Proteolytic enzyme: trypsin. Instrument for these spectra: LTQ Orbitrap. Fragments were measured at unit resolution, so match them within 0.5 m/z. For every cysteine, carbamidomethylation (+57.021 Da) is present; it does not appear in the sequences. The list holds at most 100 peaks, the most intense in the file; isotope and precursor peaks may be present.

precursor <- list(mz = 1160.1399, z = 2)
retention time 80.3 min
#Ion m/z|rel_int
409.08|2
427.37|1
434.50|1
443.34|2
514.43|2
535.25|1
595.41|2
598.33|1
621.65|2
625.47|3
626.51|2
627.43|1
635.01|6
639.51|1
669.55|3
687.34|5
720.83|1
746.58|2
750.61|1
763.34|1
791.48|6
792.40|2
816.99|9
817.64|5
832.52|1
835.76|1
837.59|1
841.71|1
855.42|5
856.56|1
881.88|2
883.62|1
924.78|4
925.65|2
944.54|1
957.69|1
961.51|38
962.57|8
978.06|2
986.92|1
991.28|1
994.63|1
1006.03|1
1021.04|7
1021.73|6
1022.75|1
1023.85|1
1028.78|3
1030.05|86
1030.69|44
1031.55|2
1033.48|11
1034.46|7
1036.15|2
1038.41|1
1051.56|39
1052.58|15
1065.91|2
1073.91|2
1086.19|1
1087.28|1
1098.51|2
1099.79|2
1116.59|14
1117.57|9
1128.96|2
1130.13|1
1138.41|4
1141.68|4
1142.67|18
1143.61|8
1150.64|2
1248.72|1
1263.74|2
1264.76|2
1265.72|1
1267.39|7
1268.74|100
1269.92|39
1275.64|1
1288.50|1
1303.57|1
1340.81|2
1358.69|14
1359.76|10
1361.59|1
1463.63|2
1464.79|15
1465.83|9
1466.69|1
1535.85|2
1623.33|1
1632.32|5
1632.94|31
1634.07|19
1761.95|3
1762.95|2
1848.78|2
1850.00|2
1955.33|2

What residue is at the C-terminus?
That is arginine (R).

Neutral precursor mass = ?
Multiplying (m/z − 1.00728) by 2 gives a neutral mass of 2318.265 Da.

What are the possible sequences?
FIPLSEPAPVPPIPNEQQLAR[Label:13C(6)]
Est. probability: 99%

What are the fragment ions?
961.51,y8
1268.74,y11
635.01,y11^2
1464.79,y13
1632.94,y15
816.99,y15^2
1761.95,y16
1030.05,y19^2
687.34,b6
855.42,b8
1051.56,b10
1358.69,b13
1021.04,y19-18^2
1033.48,b10-18
856.56,b8 13C
962.57,y8 13C
1034.46,b10-18 13C
1052.58,b10 13C
1269.92,y11 13C
1359.76,b13 13C
1465.83,y13 13C
1634.07,y15 13C
1762.95,y16 13C

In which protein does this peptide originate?
COP9 signalosome complex subunit 8 (Cops8, Q8VBV7), residues 179 to 199.

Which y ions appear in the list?
y8, y11, y13, y15, y16 and y19.

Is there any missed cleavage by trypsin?
There are none.

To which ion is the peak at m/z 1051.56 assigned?
The peak at m/z 1051.56 comes from b10, that is, the first 10 residues (FIPLSEPAPV), charge 1+.